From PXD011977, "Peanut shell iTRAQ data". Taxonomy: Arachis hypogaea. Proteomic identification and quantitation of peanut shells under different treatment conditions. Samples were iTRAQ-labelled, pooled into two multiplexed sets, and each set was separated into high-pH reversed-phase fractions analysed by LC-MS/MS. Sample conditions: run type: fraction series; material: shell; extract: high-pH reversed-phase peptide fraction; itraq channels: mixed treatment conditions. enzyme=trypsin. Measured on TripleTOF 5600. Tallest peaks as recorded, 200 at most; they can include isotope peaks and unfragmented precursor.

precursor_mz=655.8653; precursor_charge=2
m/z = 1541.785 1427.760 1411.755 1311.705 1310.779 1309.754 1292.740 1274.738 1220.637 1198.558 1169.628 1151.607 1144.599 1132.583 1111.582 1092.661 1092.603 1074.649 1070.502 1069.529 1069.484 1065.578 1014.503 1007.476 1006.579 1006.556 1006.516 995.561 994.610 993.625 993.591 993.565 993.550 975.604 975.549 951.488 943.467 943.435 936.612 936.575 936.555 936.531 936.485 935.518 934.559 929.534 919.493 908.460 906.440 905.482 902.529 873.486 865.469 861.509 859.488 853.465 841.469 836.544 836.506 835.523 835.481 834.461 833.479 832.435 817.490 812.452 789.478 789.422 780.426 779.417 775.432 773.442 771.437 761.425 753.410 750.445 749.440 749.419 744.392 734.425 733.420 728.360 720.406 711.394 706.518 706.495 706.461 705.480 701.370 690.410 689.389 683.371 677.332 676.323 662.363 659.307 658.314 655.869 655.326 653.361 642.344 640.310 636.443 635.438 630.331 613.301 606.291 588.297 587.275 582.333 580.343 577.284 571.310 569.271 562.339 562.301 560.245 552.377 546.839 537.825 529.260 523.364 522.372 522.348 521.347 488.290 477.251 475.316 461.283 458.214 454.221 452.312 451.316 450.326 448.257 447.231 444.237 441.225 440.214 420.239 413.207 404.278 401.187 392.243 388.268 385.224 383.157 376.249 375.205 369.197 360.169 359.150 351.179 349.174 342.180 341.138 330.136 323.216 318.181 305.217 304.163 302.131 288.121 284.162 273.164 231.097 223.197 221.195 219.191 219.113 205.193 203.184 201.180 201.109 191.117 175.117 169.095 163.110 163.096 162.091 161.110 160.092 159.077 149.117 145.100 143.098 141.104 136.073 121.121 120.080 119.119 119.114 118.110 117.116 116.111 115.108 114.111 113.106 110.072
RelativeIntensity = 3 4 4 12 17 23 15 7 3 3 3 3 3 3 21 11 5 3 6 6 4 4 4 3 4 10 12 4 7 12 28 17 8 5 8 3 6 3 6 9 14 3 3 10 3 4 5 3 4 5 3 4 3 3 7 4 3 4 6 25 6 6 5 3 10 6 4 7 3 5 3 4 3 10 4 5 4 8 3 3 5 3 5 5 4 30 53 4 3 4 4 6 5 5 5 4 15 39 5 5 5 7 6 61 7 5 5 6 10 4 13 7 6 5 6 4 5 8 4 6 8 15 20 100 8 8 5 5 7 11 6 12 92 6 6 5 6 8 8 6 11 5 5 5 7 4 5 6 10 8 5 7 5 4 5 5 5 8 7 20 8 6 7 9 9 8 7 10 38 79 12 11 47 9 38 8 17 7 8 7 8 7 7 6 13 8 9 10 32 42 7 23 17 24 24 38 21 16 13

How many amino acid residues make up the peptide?
Peptide length = 10 residues.

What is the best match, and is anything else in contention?
* FAVGTEAIAK(itraq8) - near certain, 99%

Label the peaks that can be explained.
reporter ion = 113.106, reporter ion = 114.111, reporter ion = 115.108, reporter ion = 116.111, reporter ion = 117.116, reporter ion = 118.110, reporter ion = 119.114, reporter ion = 119.119, reporter ion = 121.121, internal GT = 159.077, a2 = 191.117, b2 = 219.113, internal TE = 231.097, internal GTE = 288.121, internal TEA = 302.131, cleaved tag = 305.217, b3 = 318.181, b4 = 375.205, y1 = 451.316, y1 isotope = 452.312, y7-H2O^2+ = 488.290, y2 = 522.348, y8-H2O^2+ = 537.825, y8^2+ = 546.839, b6-H2O = 587.275, y3 = 635.438, y3 isotope = 636.443, b7-H2O = 658.314, b7-H2O isotope = 659.307, b7 = 676.323, y4 = 706.461, a8 = 761.425, b8 = 789.422, y5-H2O = 817.490, y5 = 835.523, y6 = 936.575, y7-H2O = 975.604, y7 = 993.591, y7 isotope = 994.610, y8-H2O = 1074.649, y8 = 1092.661, precursor = 1310.779

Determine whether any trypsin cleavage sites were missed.
No.